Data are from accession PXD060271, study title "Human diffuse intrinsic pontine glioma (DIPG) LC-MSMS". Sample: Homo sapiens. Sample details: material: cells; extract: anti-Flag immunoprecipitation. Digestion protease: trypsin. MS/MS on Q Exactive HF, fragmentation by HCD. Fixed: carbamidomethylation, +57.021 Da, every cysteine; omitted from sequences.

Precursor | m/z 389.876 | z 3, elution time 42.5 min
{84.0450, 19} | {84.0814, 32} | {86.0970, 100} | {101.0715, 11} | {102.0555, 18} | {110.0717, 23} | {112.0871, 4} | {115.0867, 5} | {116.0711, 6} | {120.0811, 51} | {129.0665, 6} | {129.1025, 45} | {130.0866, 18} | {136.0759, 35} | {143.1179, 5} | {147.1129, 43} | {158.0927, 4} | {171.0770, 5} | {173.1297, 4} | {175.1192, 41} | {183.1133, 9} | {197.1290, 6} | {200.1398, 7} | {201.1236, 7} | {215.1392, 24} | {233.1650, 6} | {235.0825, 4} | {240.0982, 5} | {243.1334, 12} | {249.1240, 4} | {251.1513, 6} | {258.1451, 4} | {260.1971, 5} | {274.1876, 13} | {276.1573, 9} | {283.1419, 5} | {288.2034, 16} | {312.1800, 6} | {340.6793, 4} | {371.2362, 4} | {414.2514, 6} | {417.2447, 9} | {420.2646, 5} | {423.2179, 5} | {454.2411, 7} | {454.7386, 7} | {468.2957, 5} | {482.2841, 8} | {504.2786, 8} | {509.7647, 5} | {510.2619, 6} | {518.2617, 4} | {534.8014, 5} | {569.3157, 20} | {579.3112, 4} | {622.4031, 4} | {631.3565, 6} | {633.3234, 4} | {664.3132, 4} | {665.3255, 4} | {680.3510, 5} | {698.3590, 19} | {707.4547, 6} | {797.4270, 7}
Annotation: 175.12 = y1 +R, 312.18 = y2 +H, 482.28 = y4 +GL, 569.32 = y5 +S, 698.36 = y6 +E, 797.43 = y7 +V, 243.13 = b2 +LE, 158.09 = y1-NH3, 276.16 = y5-H2O++, 680.35 = y6-H2O, 340.68 = y6-H2O++, 454.24 = y8-H2O++, 454.74 = y8-NH3++, 215.14 = a2, 258.15 = internal-SGL, 84.05 = imm(E-H2O), 86.10 = imm(L/I), 101.07 = imm(Q), 102.06 = imm(E), 110.07 = imm(H), 112.09 = imm(R-NH3)
Best match: LEQVESGLHR
How sure: 99%
Molecular formula: C49H82N16O17 | Monoisotopic mass: 1166.6044 Da | Bonds covered: 7 of 9 | Protein match: Rho guanine nucleotide exchange factor 40 (ARHGEF40, Q8TER5) | Protein's organism: Homo sapiens | Observed mass: 1166.606 Da | Stretches of unproven order: L1-E2, G7-L8